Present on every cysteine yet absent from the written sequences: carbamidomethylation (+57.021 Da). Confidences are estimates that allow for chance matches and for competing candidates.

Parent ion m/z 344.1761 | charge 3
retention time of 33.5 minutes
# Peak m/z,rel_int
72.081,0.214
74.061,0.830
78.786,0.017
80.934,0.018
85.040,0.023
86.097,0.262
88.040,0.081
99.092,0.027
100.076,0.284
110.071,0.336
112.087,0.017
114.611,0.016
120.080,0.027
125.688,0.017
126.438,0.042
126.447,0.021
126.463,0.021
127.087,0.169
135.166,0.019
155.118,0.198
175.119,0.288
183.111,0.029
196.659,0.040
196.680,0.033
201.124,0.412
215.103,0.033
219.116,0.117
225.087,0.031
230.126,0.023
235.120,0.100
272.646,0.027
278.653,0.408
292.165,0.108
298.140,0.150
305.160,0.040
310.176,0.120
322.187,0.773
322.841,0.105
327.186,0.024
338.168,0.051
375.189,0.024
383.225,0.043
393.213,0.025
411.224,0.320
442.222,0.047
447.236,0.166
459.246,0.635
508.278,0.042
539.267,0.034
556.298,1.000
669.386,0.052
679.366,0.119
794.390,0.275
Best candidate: M[+15.9949]VDIPHFR (99%)
Formula: C46H71N13O12S
Calculated monoisotopic mass: 1029.5066 Da
Precursor mass error: -0.1 ppm
Explained intensity: 62%
Bond coverage: 5 of 7
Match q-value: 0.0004
From protein: Zinc finger ZPR1-type domain-containing protein (SMACR_06257, A0A8S8ZHM8)
Location: 340-347
Taxon: Sordaria macrospora
Residues whose order the peaks leave open: M1-D3
Fragment matches: [(175.12, "y1"), (322.19, "y2"), (459.25, "y3"), (230.13, "y3(2+)"), (556.30, "y4"), (278.65, "y4(2+)"), (669.39, "y5"), (305.16, "y2-NH3"), (442.22, "y3-NH3"), (539.27, "y4-NH3"), (183.11, "b2-CH4SO"), (298.14, "b3-CH4SO"), (411.22, "b4-CH4SO"), (508.28, "b5-CH4SO"), (219.12, "a2"), (322.84, "precursor-CH4SO(3+)"), (338.17, "precursor-H2O(3+)"), (215.10, "int VD"), (235.12, "int PH"), (72.08, "imm(V)"), (86.10, "imm(L/I)"), (88.04, "imm(D)"), (110.07, "imm(H)"), (112.09, "imm(R-NH3)"), (120.08, "imm(F)")]

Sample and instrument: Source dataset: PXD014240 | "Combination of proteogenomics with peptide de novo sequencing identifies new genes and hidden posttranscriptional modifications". The biological material was derived from Sordaria macrospora. The sample: strain: R19027 (wild type); genotype: wild type; genome: PRJNA391581; material: mycelium; time: 7 days; medium: BMM liquid medium; method: trypsin digestion, pH 8. enzyme=trypsin.